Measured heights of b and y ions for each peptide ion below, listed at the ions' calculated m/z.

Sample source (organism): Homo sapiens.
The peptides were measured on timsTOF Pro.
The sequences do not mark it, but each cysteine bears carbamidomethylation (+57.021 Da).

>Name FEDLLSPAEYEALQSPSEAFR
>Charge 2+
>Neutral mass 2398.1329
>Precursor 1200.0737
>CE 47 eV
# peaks
322.187,45.0 <y2+>
392.145,41.9 <b3+>
393.224,32.5 <y3+>
505.229,38.1 <b4+>
609.299,20.6 <y5+>
618.313,100.0 <b5+>
705.345,64.4 <b6+>
706.352,76.9 <y6+>
793.384,77.5 <y7+>
802.398,30.0 <b7+>
873.435,40.0 <b8+>
921.442,34.4 <y8+>
1002.478,6.9 <b9+>
1034.526,16.9 <y9+>
1105.564,16.2 <y10+>
1165.541,60.6 <b10+>
1234.606,12.5 <y11+>
1365.621,7.5 <b12+>
1397.670,14.4 <y12+>
1478.705,24.4 <b13+>
1526.712,25.6 <y13+>
1694.802,22.5 <y15+>

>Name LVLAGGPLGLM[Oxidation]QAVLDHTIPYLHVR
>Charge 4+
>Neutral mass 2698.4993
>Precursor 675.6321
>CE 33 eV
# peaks
213.160,27.3 <b2+>
274.187,19.9 <y2+>
326.244,25.5 <b3+>
392.727,36.0 <y6++>
397.281,48.4 <b4+>
411.246,47.2 <y3+>
449.269,59.0 <y7++>
511.324,32.9 <b6+>
524.330,32.9 <y4+>
608.377,29.8 <b7+>
625.836,70.2 <y10++>
682.378,37.9 <y11++>
687.394,34.8 <y5+>
731.912,42.2 <y12++>
767.430,58.4 <y13++>
778.482,19.3 <b9+>
784.446,100.0 <y6+>
831.460,19.9 <y14++>
897.531,6.8 <y7+>
901.995,29.2 <b18++>
904.977,34.2 <y15++>
958.537,47.2 <b19++>
961.519,46.6 <y16++>
990.030,28.0 <y17++>
998.578,14.3 <y8+>
1007.064,26.7 <b20++>
1046.572,52.8 <y18++>
1095.099,28.6 <y19++>
1123.609,15.5 <y20++>
1135.637,44.7 <y9+>
1152.120,35.4 <y21++>
1187.639,22.4 <y22++>
1250.664,6.2 <y10+>
1363.748,6.2 <y11+>

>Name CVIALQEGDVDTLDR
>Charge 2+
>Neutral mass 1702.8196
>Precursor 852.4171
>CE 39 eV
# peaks
260.106,65.8 <b2+>
290.146,23.3 <y2+>
373.190,32.5 <b3+>
403.230,60.8 <y3+>
444.228,100.0 <b4+>
504.278,24.2 <y4+>
557.312,26.7 <b5+>
619.305,33.3 <y5+>
685.370,25.8 <b6+>
718.373,23.3 <y6+>
814.413,10.8 <b7+>
833.400,25.0 <y7+>
890.421,9.2 <y8+>
986.461,45.0 <b9+>
1019.464,27.5 <y9+>
1147.523,60.0 <y10+>
1260.607,19.2 <y11+>
1301.604,36.7 <b12+>
1331.644,32.5 <y12+>
1444.728,8.3 <y13+>

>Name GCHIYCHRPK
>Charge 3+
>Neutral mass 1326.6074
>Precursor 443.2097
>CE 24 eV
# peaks
269.166,65.9 <y4++>
349.182,61.8 <y5++>
355.118,40.6 <b3+>
400.267,44.7 <y3+>
430.713,61.0 <y6++>
468.202,81.3 <b4+>
487.255,87.0 <y7++>
537.326,47.1 <y4+>
542.732,56.9 <b8++>
555.785,78.0 <y8++>
631.266,52.8 <b5+>
697.356,100.0 <y5+>
791.296,8.1 <b6+>
860.420,36.6 <y6+>
973.504,38.2 <y7+>

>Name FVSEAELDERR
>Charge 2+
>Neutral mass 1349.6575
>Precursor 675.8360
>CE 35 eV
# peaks
247.144,13.9 <b2+>
331.220,83.5 <y2+>
334.176,48.1 <b3+>
460.263,100.0 <y3+>
534.256,50.6 <b5+>
575.290,51.9 <y4+>
663.298,58.3 <b6+>
688.374,49.4 <y5+>
817.416,34.2 <y6+>
888.453,59.5 <y7+>
891.409,51.9 <b8+>
1017.496,48.1 <y8+>
1104.528,89.9 <y9+>
1176.553,73.4 <b10+>

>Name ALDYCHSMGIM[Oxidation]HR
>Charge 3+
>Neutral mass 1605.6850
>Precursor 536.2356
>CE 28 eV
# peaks
300.155,73.4 <b3+>
459.213,72.2 <y3+>
463.219,86.1 <b4+>
492.729,100.0 <y8++>
572.297,72.2 <y4+>
572.744,100.0 <y9++>
629.319,65.8 <y5+>
648.265,88.6 <b11++>
654.276,72.2 <y10++>
711.789,92.4 <y11++>
760.359,75.9 <y6+>
768.331,59.5 <y12++>
847.391,74.7 <y7+>
984.450,93.7 <y8+>

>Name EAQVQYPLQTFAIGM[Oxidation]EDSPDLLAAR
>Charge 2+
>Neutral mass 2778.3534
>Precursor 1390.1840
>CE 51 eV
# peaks
317.193,65.3 <y3+>
329.146,56.4 <b3+>
428.214,48.4 <b4+>
430.277,25.0 <y4+>
543.361,44.4 <y5+>
556.273,56.4 <b5+>
658.388,29.0 <y6+>
719.336,100.0 <b6+>
755.441,19.4 <y7+>
842.473,49.2 <y8+>
929.473,21.8 <b8+>
957.500,40.3 <y9+>
1057.531,10.5 <b9+>
1086.543,21.0 <y10+>
1158.579,65.3 <b10+>
1290.599,62.1 <y12+>
1305.647,35.5 <b11+>
1376.684,36.3 <b12+>
1403.683,42.7 <y13+>
1474.721,21.0 <y14+>
1489.769,49.2 <b13+>

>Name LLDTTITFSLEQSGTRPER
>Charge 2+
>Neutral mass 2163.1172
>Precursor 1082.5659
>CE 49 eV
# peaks
342.202,82.1 <b3+>
401.214,76.1 <y3+>
544.298,88.0 <b5+>
715.385,100.0 <y6+>
930.475,76.1 <y8+>
1105.614,19.4 <b10+>
1172.602,70.2 <y10+>
1406.702,58.2 <y12+>

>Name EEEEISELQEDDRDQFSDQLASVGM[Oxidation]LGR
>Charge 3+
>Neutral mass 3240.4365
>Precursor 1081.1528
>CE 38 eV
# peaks
259.092,46.5 <b2+>
492.260,82.6 <y4+>
517.178,57.0 <b4+>
549.281,26.7 <y5+>
648.350,14.0 <y6+>
698.848,44.2 <y13++>
735.382,70.9 <y7+>
762.877,88.4 <y14++>
806.419,37.2 <y8+>
919.503,100.0 <y9+>
959.420,72.1 <b8+>
1087.479,15.1 <b9+>
1142.019,87.2 <y20++>
1162.589,27.9 <y11+>
1306.598,11.6 <y23++>
1347.089,50.0 <b23++>
1363.140,86.0 <y24++>
1492.183,47.7 <y26++>

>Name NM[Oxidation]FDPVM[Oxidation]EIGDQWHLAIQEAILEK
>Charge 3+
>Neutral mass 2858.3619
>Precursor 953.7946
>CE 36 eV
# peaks
262.086,71.3 <b2+>
389.239,40.0 <y3+>
409.154,41.7 <b3+>
502.324,51.3 <y4+>
524.181,100.0 <b4+>
573.361,58.3 <y5+>
621.234,36.5 <b5+>
702.403,32.2 <y6+>
720.302,40.9 <b6+>
830.462,29.6 <y7+>
847.449,46.1 <y14++>
866.858,45.2 <b14++>
875.960,74.8 <y15++>
932.502,59.1 <y16++>
943.546,20.9 <y8+>
958.919,66.1 <b16++>
997.023,23.5 <y17++>
1014.583,35.6 <y9+>
1079.490,18.3 <b18++>
1109.464,36.5 <b9+>
1127.667,38.3 <y10+>
1144.012,31.3 <b19++>
1168.601,75.6 <y20++>
1179.530,28.7 <b20++>
1226.115,64.4 <y21++>
1236.072,37.4 <b21++>
1299.649,37.4 <y22++>
1357.135,25.2 <b23++>
1595.651,35.6 <b13+>

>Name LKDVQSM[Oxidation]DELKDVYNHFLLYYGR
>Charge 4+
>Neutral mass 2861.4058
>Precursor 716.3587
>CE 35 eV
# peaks
336.190,72.2 <b6++>
357.213,87.1 <b3+>
395.204,61.1 <y3+>
456.282,100.0 <b4+>
466.255,38.9 <y7++>
467.221,62.9 <b8++>
534.785,53.7 <y8++>
558.267,53.7 <y4+>
584.340,47.2 <b5+>
671.351,50.0 <y5+>
671.372,29.6 <b6+>
722.872,55.6 <y11++>
780.386,45.4 <y12++>
784.435,44.4 <y6+>
844.433,52.8 <y13++>
897.933,54.6 <b15++>
931.504,39.8 <y7+>
1023.010,21.3 <y16++>
1039.996,21.3 <b17++>
1062.477,35.2 <b9+>
1068.562,64.8 <y8+>

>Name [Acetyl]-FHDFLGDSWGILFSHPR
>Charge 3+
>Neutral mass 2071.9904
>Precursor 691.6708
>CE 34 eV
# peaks
248.635,72.6 <y4++>
272.172,49.7 <y2+>
327.145,6.5 <b2+>
378.711,44.4 <y6++>
409.231,69.3 <y3+>
437.690,43.8 <b7++>
442.172,28.8 <b3+>
463.764,37.9 <y8++>
481.206,17.0 <b8++>
496.263,69.3 <y4+>
589.241,31.4 <b4+>
600.320,19.6 <y10++>
602.757,15.0 <b10++>
643.331,100.0 <y5+>
686.344,30.7 <y12++>
702.325,20.3 <b5+>
756.415,83.0 <y6+>
869.499,49.0 <y7+>
873.934,50.3 <y15++>
874.373,30.7 <b7+>
926.521,73.2 <y8+>
942.463,52.9 <y16++>
961.405,48.4 <b8+>
1147.484,7.2 <b9+>
1204.506,15.0 <b10+>

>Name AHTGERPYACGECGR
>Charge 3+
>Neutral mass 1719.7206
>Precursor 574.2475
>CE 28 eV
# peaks
209.103,51.1 <b2+>
310.151,43.6 <b3+>
369.637,46.8 <y6++>
392.171,100.0 <y3+>
496.215,51.1 <b5+>
535.213,42.6 <y9++>
578.235,85.1 <y5+>
613.264,66.0 <y10++>
706.296,68.1 <y12++>
738.266,23.4 <y6+>
756.820,96.8 <y13++>
1069.419,66.0 <y9+>